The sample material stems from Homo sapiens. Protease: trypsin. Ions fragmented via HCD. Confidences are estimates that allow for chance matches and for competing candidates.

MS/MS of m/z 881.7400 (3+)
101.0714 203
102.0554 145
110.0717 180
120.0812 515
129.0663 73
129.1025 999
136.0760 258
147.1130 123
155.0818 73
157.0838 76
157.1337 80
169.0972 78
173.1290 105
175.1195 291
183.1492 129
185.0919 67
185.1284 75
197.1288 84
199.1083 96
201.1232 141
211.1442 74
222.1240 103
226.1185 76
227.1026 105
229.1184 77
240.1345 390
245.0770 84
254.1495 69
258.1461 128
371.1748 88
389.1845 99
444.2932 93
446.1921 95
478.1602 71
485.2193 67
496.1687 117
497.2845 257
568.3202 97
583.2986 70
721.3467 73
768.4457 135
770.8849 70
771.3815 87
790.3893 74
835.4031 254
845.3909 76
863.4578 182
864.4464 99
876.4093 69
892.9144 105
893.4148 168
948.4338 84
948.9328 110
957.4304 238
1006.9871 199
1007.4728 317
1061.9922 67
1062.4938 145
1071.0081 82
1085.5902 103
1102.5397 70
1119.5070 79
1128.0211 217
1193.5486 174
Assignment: EKMNQVEDEVFEEFC(cam)REIGVR
Confidence: 0.90
Modifications: carbamidomethylation on C15; Formula: C112H175N31O39S2; Explained intensity: 49%
Fragment annotation: 101.0714 [Imm-Q]; 102.0554 [a1]; 120.0812 [Imm-F]; 175.1195 [y1]; 201.1232 [internal VE-CO]; 229.1184 [internal VE]; 240.1345 [b2-H2O]; 245.0770 [internal ED]; 258.1461 [b2]; 371.1748 [b3-H2O]; 389.1845 [b3]; 444.2932 [y4]; 485.2193 [b4-H2O]; 583.2986 [y9++]; 721.3467 [y11++]; 770.8849 [y12++]; 771.3815 [y12++ iso1]; 835.4031 [y13++]; 892.9144 [y14++]; 893.4148 [y14++ iso1]; 948.4338 [y15-H2O++]; 948.9328 [y15-NH3++]; 957.4304 [y15++]; 1006.9871 [y16++]; 1061.9922 [y17-H2O++]; 1062.4938 [y17-NH3++]; 1071.0081 [y17++]; 1119.5070 [y18-NH3++]; 1128.0211 [y18++]; 1193.5486 [y19++]